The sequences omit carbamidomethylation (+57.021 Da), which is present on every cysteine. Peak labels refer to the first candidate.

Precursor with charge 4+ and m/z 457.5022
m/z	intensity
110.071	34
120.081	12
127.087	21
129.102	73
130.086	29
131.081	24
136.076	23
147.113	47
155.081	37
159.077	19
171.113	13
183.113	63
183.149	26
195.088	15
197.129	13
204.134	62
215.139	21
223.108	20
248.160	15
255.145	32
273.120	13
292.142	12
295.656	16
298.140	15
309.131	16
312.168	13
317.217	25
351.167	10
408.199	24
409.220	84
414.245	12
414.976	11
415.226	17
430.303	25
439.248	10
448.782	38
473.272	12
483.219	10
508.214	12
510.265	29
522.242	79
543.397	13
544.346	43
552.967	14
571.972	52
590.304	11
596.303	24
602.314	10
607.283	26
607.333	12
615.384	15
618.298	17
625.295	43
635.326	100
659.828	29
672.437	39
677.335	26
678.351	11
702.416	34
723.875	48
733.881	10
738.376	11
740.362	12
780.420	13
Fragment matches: 129.102 -> y1-H2O, 130.086 -> y1-NH3, 147.113 -> y1, 171.113 -> b2, 248.160 -> y2, 414.976 -> y14^4, 415.226 -> y14^4 13C, 473.272 -> y8^2, 552.967 -> y14^3, 571.972 -> y15^3, 602.314 -> y10^2, 659.828 -> y11^2, 723.875 -> y12^2, 733.881 -> b13^2, 780.420 -> y13^2
Matches:
  IGPIKDEEGREIELTK: 99%
Modifications: none
Theoretical neutral mass: 1825.9785 Da
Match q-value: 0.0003
Source protein: Oligopeptidase F (pepF, A0A857DHE3)
Species: Dehalobacter restrictus
Observed mass: 1825.980 Da

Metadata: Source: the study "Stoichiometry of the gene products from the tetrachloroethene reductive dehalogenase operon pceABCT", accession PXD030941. The sample was obtained from Dehalobacter restrictus. Cell-free extracts and soluble and membrane fractions from cultures grown on H2 with tetrachloroethene were analysed by discovery shotgun proteomics. These runs guided peptide selection for a targeted, heavy-peptide quantification. Digest: trypsin. Setup: Orbitrap Exploris 480, HCD.